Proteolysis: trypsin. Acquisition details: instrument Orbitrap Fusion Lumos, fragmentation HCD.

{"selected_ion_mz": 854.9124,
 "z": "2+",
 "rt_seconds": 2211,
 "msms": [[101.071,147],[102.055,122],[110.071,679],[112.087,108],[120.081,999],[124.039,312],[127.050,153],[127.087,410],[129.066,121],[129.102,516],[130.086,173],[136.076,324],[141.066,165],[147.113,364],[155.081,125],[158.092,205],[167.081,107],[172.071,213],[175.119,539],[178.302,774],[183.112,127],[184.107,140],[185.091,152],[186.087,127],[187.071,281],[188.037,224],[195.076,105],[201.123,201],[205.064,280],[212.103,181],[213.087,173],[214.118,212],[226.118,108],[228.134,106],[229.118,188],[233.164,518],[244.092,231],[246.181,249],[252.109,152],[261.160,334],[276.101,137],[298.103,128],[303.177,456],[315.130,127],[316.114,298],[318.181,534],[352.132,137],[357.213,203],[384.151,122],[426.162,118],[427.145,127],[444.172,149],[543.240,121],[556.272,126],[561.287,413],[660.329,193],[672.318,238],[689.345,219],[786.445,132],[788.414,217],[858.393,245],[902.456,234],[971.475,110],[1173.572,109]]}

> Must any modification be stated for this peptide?
Yes - oxidation on M4.

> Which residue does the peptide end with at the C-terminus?
K, that is, lysine.

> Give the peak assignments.
120.081 F immonium
318.181 b3+
233.164 a2+
129.102 y1-H2O+
561.287 y5+
147.113 y1+
261.160 b2+
316.114 int(GEE)
246.181 y2+
672.318 y6-NH3+
902.456 y8+
244.092 int(AGD)
689.345 y6+
788.414 y7+
357.213 y3-H2O+
130.086 y1-NH3+
444.172 int(QGEE)
101.071 Q immonium
276.101 int(GM(+15.99)A)
352.132 int(FGM(+15.99))
298.103 int(GEE-H2O)
315.130 int(QGE)
102.055 E immonium
1173.572 y11+

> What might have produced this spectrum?
* LFGM(+15.99)AGDVNVQGEEVK [99%]